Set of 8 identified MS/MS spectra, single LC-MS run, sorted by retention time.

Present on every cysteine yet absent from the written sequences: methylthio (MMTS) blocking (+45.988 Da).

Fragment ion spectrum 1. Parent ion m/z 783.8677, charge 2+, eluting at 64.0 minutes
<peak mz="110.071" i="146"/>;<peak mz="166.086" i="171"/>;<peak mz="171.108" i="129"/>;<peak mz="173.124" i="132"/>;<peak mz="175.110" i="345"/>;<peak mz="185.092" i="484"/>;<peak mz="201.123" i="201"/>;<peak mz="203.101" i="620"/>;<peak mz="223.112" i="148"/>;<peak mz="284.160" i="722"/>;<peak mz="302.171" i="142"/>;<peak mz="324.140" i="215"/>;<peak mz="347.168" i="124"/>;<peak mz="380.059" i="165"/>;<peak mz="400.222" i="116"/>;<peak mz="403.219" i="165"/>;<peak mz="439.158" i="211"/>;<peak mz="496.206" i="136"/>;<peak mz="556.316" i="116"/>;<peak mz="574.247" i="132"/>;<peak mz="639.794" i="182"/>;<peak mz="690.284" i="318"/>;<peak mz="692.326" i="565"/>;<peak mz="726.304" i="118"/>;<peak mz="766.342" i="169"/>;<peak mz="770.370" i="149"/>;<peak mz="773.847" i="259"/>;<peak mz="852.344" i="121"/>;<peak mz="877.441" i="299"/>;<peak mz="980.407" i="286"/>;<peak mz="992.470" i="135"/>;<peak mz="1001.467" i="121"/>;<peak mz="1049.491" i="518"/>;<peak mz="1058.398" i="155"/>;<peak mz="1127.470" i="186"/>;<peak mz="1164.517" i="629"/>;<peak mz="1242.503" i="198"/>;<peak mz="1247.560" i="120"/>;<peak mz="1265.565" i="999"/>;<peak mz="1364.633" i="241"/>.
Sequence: TTVTDGDGKPVTDGGF [99%]
Annotated peaks: y(1) = 166.086 | a(2) = 175.110 | b(2)-H2O = 185.092 | internal-TV = 201.123 | b(2) = 203.101 | b(3)-H2O = 284.160 | b(3) = 302.171 | b(4) = 403.219 | y(5) = 496.206 | y(12)-NH3++ = 574.247 | y(7) = 692.326 | y(9) = 877.441 | y(10) = 992.470 | y(11) = 1049.491 | y(12) = 1164.517 | y(13)-H2O = 1247.560 | y(13) = 1265.565 | y(14) = 1364.633

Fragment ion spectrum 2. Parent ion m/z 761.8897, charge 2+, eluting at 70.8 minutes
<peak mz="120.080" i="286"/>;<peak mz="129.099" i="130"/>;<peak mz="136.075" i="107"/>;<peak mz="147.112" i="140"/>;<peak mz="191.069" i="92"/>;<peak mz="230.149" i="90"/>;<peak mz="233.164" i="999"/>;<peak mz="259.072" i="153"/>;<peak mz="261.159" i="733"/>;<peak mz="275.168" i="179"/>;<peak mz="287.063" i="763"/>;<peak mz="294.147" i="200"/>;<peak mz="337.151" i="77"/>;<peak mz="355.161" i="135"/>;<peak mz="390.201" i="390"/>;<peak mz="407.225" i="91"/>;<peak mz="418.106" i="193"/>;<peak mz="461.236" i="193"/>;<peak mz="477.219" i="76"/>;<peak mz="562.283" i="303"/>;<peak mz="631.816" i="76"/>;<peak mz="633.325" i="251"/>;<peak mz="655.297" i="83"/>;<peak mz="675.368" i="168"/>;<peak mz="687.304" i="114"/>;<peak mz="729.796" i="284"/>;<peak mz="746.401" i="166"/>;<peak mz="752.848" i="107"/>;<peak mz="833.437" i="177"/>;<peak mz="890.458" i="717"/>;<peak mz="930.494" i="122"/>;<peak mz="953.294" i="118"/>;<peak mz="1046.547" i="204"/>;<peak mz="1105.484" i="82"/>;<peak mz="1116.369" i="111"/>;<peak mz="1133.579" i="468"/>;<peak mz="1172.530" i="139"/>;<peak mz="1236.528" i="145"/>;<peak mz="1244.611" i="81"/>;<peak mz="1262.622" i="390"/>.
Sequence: FLESK(+27.99)GSALTADQK [90%]
Annotated peaks: imm(F) = 120.080 | y(1) = 147.112 | a(2) = 233.164 | b(2) = 261.159 | y(2) = 275.168 | b(3) = 390.201 | y(4) = 461.236 | y(5) = 562.283 | y(12)++ = 631.816 | b(5) = 633.325 | y(6) = 675.368 | y(7) = 746.401 | y(8) = 833.437 | y(9) = 890.458 | y(10) = 1046.547 | b(11) = 1133.579 | y(12)-H2O = 1244.611 | y(12) = 1262.622

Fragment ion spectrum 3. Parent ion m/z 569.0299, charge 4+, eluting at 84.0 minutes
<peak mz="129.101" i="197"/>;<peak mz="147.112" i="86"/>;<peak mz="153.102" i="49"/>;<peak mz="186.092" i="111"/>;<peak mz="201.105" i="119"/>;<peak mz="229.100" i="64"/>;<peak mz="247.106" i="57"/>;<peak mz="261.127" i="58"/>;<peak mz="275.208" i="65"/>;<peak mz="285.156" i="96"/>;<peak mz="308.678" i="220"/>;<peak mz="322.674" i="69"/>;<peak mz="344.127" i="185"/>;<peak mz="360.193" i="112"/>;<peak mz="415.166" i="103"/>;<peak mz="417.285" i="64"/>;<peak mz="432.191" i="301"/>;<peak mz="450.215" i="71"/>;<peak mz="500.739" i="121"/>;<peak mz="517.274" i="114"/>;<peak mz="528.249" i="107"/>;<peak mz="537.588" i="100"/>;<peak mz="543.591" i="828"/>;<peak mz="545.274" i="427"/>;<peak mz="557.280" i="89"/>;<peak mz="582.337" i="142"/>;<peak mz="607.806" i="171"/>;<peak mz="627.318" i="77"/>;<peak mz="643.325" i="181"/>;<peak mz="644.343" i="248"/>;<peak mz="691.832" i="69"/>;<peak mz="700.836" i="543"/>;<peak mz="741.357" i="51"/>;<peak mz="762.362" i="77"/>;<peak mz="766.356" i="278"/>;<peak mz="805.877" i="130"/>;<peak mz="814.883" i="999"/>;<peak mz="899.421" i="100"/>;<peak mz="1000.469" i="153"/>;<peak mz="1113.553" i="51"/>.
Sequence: ANVM(+15.99)LVPMDATITHDDDAAKK at M+1 [99%]
Annotated peaks: y(1)-H2O = 129.101 | y(1) = 147.112 | internal-PM-CO = 201.105 | internal-PM = 229.100 | internal-M(+15.99)L = 261.127 | y(2) = 275.208 | b(3) = 285.156 | internal-PMD = 344.127 | internal-VM(+15.99)L = 360.193 | b(4)-NH3 = 415.166 | y(4) = 417.285 | b(4) = 432.191 | y(8)++ = 450.215 | y(9)++ = 500.739 | b(5)-NH3 = 528.249 | y(15)+++ = 543.591 | b(5) = 545.274 | y(10)++ = 557.280 | y(11)++ = 607.806 | b(6)-NH3 = 627.318 | y(12)++ = 643.325 | b(6) = 644.343 | y(13)-H2O++ = 691.832 | y(13)++ = 700.836 | y(7) = 762.362 | y(14)++ = 766.356 | y(15)-H2O++ = 805.877 | y(15)++ = 814.883 | y(8) = 899.421 | y(9) = 1000.469 | y(10) = 1113.553

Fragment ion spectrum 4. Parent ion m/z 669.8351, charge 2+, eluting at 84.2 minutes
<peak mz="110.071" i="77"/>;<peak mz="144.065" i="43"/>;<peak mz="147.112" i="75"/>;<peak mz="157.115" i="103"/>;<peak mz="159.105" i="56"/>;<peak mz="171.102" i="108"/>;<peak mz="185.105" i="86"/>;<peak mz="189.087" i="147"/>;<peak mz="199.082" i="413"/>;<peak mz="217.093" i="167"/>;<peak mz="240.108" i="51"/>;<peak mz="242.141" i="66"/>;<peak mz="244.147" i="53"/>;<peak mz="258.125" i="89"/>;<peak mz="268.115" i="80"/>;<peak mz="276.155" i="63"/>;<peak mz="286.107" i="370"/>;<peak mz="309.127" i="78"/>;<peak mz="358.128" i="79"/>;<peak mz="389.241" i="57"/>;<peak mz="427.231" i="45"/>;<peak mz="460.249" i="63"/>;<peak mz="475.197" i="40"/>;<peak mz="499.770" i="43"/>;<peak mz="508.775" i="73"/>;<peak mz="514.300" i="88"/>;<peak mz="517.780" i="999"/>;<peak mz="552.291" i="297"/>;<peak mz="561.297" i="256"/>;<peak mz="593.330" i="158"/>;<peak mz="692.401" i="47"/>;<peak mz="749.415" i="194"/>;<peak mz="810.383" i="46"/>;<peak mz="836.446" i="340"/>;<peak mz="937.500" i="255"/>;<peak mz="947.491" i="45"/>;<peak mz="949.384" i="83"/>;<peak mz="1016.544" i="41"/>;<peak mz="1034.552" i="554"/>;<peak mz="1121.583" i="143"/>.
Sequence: DTSPTSGVGFLEK at M+1 [99%]
Annotated peaks: y(1) = 147.112 | a(2) = 189.087 | y(2) = 276.155 | b(3)-H2O = 286.107 | y(3) = 389.241 | y(9)-H2O++ = 460.249 | y(10)-H2O++ = 508.775 | y(10)++ = 517.780 | y(11)-H2O++ = 552.291 | y(11)++ = 561.297 | y(5) = 593.330 | y(6) = 692.401 | y(7) = 749.415 | y(8) = 836.446 | y(9) = 937.500 | y(10)-H2O = 1016.544 | y(10) = 1034.552 | y(11) = 1121.583

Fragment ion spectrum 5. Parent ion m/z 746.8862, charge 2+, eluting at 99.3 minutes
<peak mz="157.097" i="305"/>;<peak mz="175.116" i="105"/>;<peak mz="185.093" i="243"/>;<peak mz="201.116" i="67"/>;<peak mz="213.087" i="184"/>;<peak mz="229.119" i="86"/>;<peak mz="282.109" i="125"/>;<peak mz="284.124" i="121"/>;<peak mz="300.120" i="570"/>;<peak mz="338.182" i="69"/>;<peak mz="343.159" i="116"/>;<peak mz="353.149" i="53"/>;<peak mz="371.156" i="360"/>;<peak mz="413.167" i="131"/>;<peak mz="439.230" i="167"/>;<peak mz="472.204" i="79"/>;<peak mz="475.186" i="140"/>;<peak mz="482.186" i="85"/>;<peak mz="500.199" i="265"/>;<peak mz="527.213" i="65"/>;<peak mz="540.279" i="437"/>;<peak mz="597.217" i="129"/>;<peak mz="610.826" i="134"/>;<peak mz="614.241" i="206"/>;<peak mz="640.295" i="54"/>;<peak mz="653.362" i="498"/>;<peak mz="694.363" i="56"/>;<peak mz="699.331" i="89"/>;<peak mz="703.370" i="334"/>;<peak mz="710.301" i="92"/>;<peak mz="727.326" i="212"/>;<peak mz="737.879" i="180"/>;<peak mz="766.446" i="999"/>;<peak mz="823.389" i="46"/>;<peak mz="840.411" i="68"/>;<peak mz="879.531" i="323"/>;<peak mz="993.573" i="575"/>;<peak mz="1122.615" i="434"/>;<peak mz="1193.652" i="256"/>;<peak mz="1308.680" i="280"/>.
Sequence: SPDAENILLTTYR [99%]
Annotated peaks: a(2) = 157.097 | y(1) = 175.116 | b(2) = 185.093 | internal-PD = 213.087 | b(3)-H2O = 282.109 | internal-PDA = 284.124 | b(3) = 300.120 | y(2) = 338.182 | a(4) = 343.159 | b(4)-H2O = 353.149 | b(4) = 371.156 | internal-PDAE = 413.167 | y(3) = 439.230 | a(5) = 472.204 | b(5)-H2O = 482.186 | b(5) = 500.199 | internal-PDAEN = 527.213 | y(4) = 540.279 | b(6)-NH3 = 597.217 | b(6) = 614.241 | internal-PDAENI = 640.295 | y(5) = 653.362 | y(12)-H2O++ = 694.363 | a(7) = 699.331 | y(12)++ = 703.370 | b(7)-NH3 = 710.301 | b(7) = 727.326 | parent-H2O++ = 737.879 | y(6) = 766.446 | b(8)-NH3 = 823.389 | b(8) = 840.411 | y(7) = 879.531 | y(8) = 993.573 | y(9) = 1122.615 | y(10) = 1193.652 | y(11) = 1308.680

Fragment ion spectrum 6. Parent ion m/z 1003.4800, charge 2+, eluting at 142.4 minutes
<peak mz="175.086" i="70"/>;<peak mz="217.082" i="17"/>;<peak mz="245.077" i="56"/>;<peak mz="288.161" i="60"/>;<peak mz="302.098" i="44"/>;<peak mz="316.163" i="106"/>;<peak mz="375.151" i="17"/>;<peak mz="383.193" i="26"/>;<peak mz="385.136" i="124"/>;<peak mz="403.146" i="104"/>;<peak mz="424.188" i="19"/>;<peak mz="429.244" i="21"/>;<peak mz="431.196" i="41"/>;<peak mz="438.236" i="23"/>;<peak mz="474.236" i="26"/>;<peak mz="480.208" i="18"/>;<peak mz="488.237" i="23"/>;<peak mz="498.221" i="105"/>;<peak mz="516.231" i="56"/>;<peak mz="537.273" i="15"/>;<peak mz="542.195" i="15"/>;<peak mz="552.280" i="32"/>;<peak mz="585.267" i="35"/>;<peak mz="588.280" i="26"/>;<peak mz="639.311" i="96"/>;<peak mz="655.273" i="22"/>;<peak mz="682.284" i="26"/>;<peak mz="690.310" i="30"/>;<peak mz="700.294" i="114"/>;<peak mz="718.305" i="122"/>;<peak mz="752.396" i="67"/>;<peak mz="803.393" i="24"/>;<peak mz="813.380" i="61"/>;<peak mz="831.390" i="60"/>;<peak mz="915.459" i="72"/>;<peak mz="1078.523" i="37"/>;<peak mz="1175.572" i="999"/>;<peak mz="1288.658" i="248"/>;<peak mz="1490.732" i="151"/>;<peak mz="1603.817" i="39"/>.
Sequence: DEGTLW(+15.99)LPYYLSNSGFK [90%]
Annotated peaks: a(2) = 217.082 | b(2) = 245.077 | b(3) = 302.098 | internal-LW(+15.99) = 316.163 | a(4) = 375.151 | b(4)-H2O = 385.136 | b(4) = 403.146 | internal-PYY = 424.188 | y(4) = 438.236 | internal-GTLW(+15.99) = 474.236 | a(5) = 488.237 | b(5)-H2O = 498.221 | b(5) = 516.231 | internal-LPYY = 537.273 | y(5) = 552.280 | y(6) = 639.311 | a(6) = 690.310 | b(6)-H2O = 700.294 | b(6) = 718.305 | y(7) = 752.396 | a(7) = 803.393 | b(7)-H2O = 813.380 | b(7) = 831.390 | y(8) = 915.459 | y(9) = 1078.523 | y(10) = 1175.572 | y(11) = 1288.658 | y(12) = 1490.732 | y(13) = 1603.817

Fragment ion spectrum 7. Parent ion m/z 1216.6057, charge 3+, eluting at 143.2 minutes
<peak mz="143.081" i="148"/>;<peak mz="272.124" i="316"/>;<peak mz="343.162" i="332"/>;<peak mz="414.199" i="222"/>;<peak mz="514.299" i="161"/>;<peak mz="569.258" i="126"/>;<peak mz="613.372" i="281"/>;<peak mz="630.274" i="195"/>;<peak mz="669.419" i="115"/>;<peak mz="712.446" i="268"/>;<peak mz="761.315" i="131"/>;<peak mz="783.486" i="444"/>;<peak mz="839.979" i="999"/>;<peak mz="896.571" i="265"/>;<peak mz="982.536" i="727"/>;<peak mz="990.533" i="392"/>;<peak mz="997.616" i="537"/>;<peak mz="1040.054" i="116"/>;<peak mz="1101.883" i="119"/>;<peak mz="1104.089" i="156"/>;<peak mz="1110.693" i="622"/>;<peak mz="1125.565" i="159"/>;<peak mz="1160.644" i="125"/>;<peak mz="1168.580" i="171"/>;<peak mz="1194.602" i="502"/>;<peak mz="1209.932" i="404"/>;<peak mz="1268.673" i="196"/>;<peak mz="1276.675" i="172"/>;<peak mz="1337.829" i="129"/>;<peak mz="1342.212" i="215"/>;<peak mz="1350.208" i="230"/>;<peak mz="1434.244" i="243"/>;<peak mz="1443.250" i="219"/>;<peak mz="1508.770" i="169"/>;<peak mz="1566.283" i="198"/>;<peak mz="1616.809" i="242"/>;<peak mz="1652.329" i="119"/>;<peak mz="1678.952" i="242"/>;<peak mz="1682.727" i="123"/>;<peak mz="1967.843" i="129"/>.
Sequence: AAEAATDMW(+15.99)FSELKDPGMPEDNILTLAVVNRPK at M+2 [98%]
Annotated peaks: b(2) = 143.081 | b(3) = 272.124 | b(4) = 343.162 | b(5) = 414.199 | internal-PEDNI = 569.258 | y(5) = 613.372 | b(7) = 630.274 | y(12)++ = 669.419 | y(6) = 712.446 | b(8) = 761.315 | y(7) = 783.486 | y(15)++ = 839.979 | y(8) = 896.571 | y(18)++ = 982.536 | y(9) = 997.616 | y(19)++ = 1040.054 | y(20)++ = 1104.089 | y(10) = 1110.693 | y(30)+++ = 1125.565 | y(21)++ = 1160.644 | y(31)+++ = 1168.580 | parent-H2O+++ = 1209.932 | y(23)++ = 1268.673 | y(12) = 1337.829 | y(24)++ = 1342.212 | y(25)-H2O++ = 1434.244 | y(25)++ = 1443.250 | y(26)++ = 1508.770 | y(27)++ = 1566.283 | y(28)++ = 1616.809 | y(29)++ = 1652.329 | y(15) = 1678.952 | b(15) = 1682.727 | b(18) = 1967.843

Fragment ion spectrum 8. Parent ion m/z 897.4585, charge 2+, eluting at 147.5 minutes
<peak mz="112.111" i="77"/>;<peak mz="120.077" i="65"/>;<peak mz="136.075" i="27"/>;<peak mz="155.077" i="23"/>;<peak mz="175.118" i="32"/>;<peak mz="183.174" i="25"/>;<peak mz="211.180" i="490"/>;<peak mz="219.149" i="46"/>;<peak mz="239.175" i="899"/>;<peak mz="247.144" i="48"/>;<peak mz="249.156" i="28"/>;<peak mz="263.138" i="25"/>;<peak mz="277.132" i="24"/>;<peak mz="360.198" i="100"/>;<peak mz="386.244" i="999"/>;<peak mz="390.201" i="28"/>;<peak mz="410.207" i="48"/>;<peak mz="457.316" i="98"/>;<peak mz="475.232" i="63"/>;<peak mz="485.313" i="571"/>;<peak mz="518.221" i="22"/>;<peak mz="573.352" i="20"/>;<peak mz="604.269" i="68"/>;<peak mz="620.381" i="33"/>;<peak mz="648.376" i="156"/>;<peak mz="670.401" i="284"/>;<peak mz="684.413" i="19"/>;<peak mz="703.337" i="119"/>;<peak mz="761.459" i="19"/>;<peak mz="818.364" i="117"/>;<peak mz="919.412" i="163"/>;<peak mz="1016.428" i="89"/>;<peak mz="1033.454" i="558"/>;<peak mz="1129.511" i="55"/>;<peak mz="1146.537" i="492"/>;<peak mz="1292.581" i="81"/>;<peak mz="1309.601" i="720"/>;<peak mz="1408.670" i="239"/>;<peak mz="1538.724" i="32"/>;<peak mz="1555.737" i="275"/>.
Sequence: (+26.02)-VLFVYINTDVEDNAR [85%]; other [15%]
Annotated peaks: imm(Y) = 136.075 | y(1) = 175.118 | a(2) = 211.180 | internal-FV-CO = 219.149 | b(2) = 239.175 | internal-FV = 247.144 | internal-VY = 263.138 | y(3) = 360.198 | b(3) = 386.244 | internal-FVY = 410.207 | a(4) = 457.316 | b(4) = 485.313 | y(5) = 604.269 | a(5) = 620.381 | b(5) = 648.376 | y(6) = 703.337 | b(6) = 761.459 | y(7) = 818.364 | y(8) = 919.412 | y(9)-NH3 = 1016.428 | y(9) = 1033.454 | y(10)-NH3 = 1129.511 | y(10) = 1146.537 | y(11)-NH3 = 1292.581 | y(11) = 1309.601 | y(12) = 1408.670 | y(13)-NH3 = 1538.724 | y(13) = 1555.737

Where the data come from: Taxonomy: Heligmosomoides polygyrus bakeri. Conditions of this sample: material: excretory-secretory products; time: L4 stage (6 days post infection). The digestion used trypsin. Acquisition instrument: LTQ Orbitrap Elite.